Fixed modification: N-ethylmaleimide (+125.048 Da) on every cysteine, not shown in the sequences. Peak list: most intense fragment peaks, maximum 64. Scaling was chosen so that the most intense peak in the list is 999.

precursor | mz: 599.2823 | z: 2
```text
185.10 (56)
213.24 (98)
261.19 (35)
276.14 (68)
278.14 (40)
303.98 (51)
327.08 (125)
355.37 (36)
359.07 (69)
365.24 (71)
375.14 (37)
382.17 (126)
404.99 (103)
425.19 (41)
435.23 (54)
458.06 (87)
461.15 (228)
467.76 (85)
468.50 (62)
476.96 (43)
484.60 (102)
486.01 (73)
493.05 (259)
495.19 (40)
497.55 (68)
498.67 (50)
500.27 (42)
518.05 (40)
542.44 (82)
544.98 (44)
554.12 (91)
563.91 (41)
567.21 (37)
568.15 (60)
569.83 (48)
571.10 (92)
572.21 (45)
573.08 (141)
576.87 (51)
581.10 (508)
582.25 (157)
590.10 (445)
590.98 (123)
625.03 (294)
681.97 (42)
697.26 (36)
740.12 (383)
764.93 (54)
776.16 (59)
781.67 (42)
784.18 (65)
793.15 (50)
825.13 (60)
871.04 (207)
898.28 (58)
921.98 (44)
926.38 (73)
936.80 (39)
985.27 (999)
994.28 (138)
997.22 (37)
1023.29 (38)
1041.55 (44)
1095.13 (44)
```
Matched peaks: 276.14 y_2 +TR; 404.99 y_3 +E; 568.15 y_4 +Y; 625.03 y_5 +G; 740.12 y_6 +D; 871.04 y_7 +M; 985.27 y_8 +N; 493.05 y_8^2; 542.44 y_9^2 +V; 327.08 b_3 +LVN; 458.06 b_4 +M; 573.08 b_5 +D; 793.15 b_7 +GY; 1023.29 b_9 +ET; 776.16 b_7-NH3; 185.10 a_2; 590.10 parent-H2O^2
Likeliest peptide: LVNMDGYETR
Probability correct: 99%
Error: +0.4 ppm | Backbone bonds with an ion: 9 of 9 | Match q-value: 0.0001 | Observed mass: 1196.550 Da | Order taken from the database: none

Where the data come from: Peptides were generated by digestion with trypsin. The instrument in this experiment was Orbitrap Fusion Lumos; ions were fragmented by CID. Expect fragment mass errors of up to 0.5 m/z.